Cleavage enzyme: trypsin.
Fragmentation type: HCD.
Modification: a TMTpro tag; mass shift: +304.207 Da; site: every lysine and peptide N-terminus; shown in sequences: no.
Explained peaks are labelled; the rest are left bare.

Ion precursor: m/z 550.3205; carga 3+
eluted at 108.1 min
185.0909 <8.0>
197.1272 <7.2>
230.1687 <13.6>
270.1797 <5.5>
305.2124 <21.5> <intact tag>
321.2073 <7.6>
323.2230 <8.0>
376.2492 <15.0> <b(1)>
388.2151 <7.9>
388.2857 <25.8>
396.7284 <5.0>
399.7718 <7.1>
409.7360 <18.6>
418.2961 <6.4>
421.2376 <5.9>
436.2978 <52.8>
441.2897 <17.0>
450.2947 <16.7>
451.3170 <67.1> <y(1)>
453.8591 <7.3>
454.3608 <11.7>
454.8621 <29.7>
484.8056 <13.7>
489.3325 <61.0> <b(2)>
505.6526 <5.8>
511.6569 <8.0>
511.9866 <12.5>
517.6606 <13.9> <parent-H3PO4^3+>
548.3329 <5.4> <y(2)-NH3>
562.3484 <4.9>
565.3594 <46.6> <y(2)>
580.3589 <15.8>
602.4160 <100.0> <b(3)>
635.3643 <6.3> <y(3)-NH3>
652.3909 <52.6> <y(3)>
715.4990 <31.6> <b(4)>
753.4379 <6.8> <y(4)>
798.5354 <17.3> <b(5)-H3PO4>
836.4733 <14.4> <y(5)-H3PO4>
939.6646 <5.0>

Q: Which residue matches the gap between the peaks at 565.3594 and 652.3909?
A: Gap of 87.0315 observed, consistent with residue mass 87.0320 for serine (S).

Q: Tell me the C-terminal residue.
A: K = lysine.

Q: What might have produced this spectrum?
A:
1) ALLLT(ph)TSNK (very strong)

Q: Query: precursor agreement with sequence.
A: We calculate m/z 550.3225, so the error is -3.7 ppm.